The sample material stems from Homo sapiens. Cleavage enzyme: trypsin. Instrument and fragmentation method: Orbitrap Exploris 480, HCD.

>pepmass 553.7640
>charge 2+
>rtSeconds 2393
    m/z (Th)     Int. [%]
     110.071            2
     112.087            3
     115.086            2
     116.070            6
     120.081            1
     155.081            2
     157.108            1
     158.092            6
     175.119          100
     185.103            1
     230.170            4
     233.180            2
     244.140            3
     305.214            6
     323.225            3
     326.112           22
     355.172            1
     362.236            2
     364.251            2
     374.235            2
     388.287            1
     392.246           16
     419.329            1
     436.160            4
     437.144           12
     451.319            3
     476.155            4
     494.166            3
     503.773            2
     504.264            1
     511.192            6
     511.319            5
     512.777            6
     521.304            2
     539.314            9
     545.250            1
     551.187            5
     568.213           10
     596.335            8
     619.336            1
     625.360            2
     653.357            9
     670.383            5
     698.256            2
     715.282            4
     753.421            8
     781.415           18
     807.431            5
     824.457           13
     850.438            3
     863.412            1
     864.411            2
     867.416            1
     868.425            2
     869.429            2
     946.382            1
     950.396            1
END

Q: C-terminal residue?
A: R (arginine).

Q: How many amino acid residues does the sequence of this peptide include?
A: A total of 7 residues.

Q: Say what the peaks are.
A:
mz,ion
175.119,y1 +R
326.112,y2 +C(+47.98)
511.192,y4 +GQ
568.213,y5 +G
715.282,y6 +F
392.246,b1 +(+304.21)-S
539.314,b2 +F
596.335,b3 +G
653.357,b4 +G
781.415,b5 +Q
157.108,y1-H2O
158.092,y1-NH3
436.160,y3-H2O
437.144,y3-NH3
494.166,y4-NH3
551.187,y5-NH3
698.256,y6-NH3
521.304,b2-H2O
364.251,a1
511.319,a2
625.360,a4
753.421,a5
545.250,precursor-NH3 2+
112.087,Imm-R-NH3
120.081,Imm-F
305.214,cleaved tag

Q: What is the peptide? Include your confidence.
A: (+304.21)-SFGGQC(+47.98)R - 90%

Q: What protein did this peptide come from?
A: Complement component C7 (C7, P10643), residues 160 to 166.

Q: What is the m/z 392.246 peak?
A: Identity of m/z 392.246: b1 - the first residue (S), charge 1+.

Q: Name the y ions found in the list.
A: y1, y2, y4, y5 and y6.